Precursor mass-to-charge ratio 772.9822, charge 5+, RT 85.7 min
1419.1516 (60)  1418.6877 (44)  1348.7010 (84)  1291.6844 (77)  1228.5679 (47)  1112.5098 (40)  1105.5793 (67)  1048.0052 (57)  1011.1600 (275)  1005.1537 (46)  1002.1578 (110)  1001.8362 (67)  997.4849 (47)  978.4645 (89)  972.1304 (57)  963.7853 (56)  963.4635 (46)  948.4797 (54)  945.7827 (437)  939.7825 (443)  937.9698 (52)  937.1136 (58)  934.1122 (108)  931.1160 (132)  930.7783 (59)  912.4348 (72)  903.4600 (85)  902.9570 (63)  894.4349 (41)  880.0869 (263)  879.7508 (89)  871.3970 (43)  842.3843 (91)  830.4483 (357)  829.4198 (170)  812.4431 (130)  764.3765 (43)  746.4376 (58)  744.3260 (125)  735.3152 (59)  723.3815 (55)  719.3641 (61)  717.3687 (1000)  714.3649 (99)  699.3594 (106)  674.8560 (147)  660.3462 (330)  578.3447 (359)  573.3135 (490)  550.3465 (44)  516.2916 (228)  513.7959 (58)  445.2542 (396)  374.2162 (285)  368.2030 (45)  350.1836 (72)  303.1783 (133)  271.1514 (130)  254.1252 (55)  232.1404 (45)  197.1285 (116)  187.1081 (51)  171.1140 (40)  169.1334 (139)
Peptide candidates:
- NRPPLPAGTNSK[Carboxymethyl]GPPDFSSDEEREPTPVLGSGAAAAGR | fair
Fragment ions: PV-CO internal 169.1334; LG internal 171.1140; PV internal 197.1285; y2 232.1404; b2-NH3 254.1252; b2 271.1514; y3 303.1783; y9-H2O^2 350.1836; b3 368.2030; y4 374.2162; y5 445.2542; y12^2 513.7959; y6 516.2916; a5 550.3465; y7 573.3135; b5 578.3447; y8 660.3462; b13^2 674.8560; y9-H2O 699.3594; y9 717.3687; b14^2 723.3815; b7 746.4376; y10-H2O 812.4431; b16^2 829.4198; y10 830.4483; b24^3 879.7508; b24^3 13C 880.0869; b17-NH3^2 894.4349; b17^2 902.9570; b17^2 13C 903.4600; b18-NH3^2 937.9698; b26^3 945.7827; b28^3 1011.1600; b11 1105.5793; b12 1291.6844; b13 1348.7010

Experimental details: organism=Homo sapiens. The sample: material: immortalized podocytes, streptavidin pulldown; treatment: BioID bait Rac1; genotype: nucleotide-free mutant. Enzyme used for proteolysis: trypsin. Measured on Orbitrap Fusion.